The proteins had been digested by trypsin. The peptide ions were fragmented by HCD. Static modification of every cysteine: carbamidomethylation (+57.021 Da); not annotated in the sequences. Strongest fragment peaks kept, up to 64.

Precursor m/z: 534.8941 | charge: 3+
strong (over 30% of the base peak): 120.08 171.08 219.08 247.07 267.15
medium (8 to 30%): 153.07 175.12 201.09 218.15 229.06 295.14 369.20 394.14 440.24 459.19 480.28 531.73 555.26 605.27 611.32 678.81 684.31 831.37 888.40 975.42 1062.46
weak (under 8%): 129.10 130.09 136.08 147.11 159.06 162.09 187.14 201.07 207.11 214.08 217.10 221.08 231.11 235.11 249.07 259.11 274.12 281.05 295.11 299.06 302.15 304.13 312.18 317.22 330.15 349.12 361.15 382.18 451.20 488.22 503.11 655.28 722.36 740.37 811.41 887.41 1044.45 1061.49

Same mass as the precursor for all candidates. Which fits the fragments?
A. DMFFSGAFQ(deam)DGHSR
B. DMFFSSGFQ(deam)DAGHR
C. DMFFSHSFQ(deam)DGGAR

Choose B, DMFFSSGFQ(deam)DAGHR.

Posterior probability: 99%
Interpreted peaks: 120.08: imm(F) | 175.12: y1 | 207.11: FS-CO internal | 217.10: FS-H2O internal | 219.08: a2 | 229.06: b2-H2O | 235.11: FS internal | 247.07: b2 | 267.15: FF-CO internal | 295.14: FF internal | 312.18: y2 | 369.20: y3 | 382.18: FFS internal | 394.14: b3 | 440.24: y4 | 488.22: y9 2+ | 531.73: y10 2+ | 555.26: y5 | 605.27: y11 2+ | 678.81: y12 2+ | 684.31: y6 | 831.37: y7 | 888.40: y8 | 975.42: y9 | 1044.45: y10-H2O | 1062.46: y10